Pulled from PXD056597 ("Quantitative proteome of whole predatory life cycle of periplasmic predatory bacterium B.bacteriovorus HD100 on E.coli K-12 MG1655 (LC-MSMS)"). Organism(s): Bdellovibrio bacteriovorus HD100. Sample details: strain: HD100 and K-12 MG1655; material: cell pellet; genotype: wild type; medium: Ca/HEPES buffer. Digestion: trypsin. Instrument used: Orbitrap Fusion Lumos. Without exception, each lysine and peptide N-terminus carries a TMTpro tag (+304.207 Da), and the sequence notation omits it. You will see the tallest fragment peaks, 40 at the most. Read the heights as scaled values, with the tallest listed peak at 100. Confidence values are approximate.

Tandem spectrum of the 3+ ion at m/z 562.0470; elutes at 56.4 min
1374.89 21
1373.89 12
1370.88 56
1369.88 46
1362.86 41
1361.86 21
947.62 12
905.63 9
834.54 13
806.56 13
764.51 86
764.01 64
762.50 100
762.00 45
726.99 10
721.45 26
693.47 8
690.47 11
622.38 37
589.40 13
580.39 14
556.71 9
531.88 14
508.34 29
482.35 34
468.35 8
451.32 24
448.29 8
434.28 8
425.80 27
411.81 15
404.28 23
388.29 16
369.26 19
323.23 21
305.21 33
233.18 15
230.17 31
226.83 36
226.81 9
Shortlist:
* KLLVNGK, confident
Modified residues: only the fixed ones | Formula: C59[13C]21H141N13[15N]6O18 | Bonds covered: 6 of 6 | Neutral mass: 1683.119 Da | Residues whose order the peaks leave open: none
Annotation:
1374.89 21 "?"
1373.89 12 "?"
1370.88 56 "?"
1369.88 46 "?"
1362.86 41 "?"
1361.86 21 "?"
947.62 12 "y6"
905.63 9 "?"
834.54 13 "y5"
806.56 13 "?"
764.51 86 "?"
764.01 64 "?"
762.50 100 "?"
762.00 45 "?"
726.99 10 "?"
721.45 26 "y4"
693.47 8 "?"
690.47 11 "?"
622.38 37 "y3"
589.40 13 "?"
580.39 14 "b5-NH3++"
556.71 9 "?"
531.88 14 "b4++"
508.34 29 "y2"
482.35 34 "b3++"
468.35 8 "?"
451.32 24 "y1"
448.29 8 "?"
434.28 8 "?"
425.80 27 "b2++"
411.81 15 "?"
404.28 23 "?"
388.29 16 "?"
369.26 19 "b1++"
323.23 21 "?"
305.21 33 "tag ion"
233.18 15 "?"
230.17 31 "?"
226.83 36 "?"
226.81 9 "?"